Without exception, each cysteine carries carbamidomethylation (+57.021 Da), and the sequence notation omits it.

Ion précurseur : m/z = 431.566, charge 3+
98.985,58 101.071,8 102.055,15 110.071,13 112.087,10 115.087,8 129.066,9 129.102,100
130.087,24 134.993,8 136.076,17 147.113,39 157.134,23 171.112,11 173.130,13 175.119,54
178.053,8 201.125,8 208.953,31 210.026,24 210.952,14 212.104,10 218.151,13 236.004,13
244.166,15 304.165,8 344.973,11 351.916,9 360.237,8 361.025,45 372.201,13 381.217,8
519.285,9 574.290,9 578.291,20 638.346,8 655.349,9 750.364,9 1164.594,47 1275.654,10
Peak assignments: 102.06 -> immonium E, 129.10 -> y1-H2O, 130.09 -> y1-NH3, 136.08 -> immonium Y, 147.11 -> y1, 201.13 -> y2-NH3, 218.15 -> y2, 381.22 -> y3, 574.29 -> y10-NH3^2, 638.35 -> y5, 655.35 -> b6, 1164.59 -> y10
Candidate: KPNESVKEYAK
Certainty: 0.99
Other candidates: n/a
Calculated monoisotopic mass: 1291.6772 Da; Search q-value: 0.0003; Organism: Saccharomyces cerevisiae

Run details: Organisms in this study: Chlamydomonas reinhardtii and Saccharomyces cerevisiae. Experimental condition: material: cell lysate; medium: full medium with 2% glucose; extract: GFP-Trap co-immunoprecipitation, on-bead tryptic digest. Cleaved with trypsin. Instrument | Q Exactive HF. The software merged each recognised isotope cluster into one peak at charge 1.